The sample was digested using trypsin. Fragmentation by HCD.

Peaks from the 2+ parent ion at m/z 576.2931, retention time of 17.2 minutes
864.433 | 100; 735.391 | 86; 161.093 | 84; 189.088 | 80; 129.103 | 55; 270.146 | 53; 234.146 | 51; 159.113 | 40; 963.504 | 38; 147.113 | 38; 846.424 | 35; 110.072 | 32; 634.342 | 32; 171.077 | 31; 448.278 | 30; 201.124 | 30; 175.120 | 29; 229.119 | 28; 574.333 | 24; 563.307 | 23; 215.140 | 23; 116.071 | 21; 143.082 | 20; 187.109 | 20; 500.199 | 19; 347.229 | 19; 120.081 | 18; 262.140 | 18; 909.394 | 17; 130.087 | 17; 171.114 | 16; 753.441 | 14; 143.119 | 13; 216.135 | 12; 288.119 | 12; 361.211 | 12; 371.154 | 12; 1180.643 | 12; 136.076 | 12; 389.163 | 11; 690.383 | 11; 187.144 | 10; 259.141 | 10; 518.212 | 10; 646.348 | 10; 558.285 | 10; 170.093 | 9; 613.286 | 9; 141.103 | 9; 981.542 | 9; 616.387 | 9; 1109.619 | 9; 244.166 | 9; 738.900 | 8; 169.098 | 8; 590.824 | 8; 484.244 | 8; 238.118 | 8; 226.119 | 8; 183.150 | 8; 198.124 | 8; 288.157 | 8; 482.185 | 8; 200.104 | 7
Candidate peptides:
#1 TSVETADTISK	very high, 99%
Chemical formula: C47H82N12O21
Precursor error: -0.1 ppm
Share of listed intensity explained: 66%
Backbone bonds with an ion: 9 of 10
Measured neutral mass: 1150.572 Da
Stretches of unproven order: T1-S2
Interpreted peaks:
  864.433 y8
  735.391 y7
  161.093 a2
  189.088 b2
  129.103 y1-H2O
  270.146 b3-H2O
  234.146 y2
  159.113 int(SV-CO)
  963.504 y9
  147.113 y1
  846.424 y8-H2O
  634.342 y6
  171.077 b2-H2O
  448.278 y4
  201.124 int(IS)
  229.119 int(VE)
  563.307 y5
  215.140 int(TI)
  187.109 int(SV)
  347.229 y3
  130.087 y1-NH3
  216.135 y2-H2O
  288.119 int(TAD)
  187.144 int(TI-CO)
  169.098 int(SV-H2O)
  288.157 b3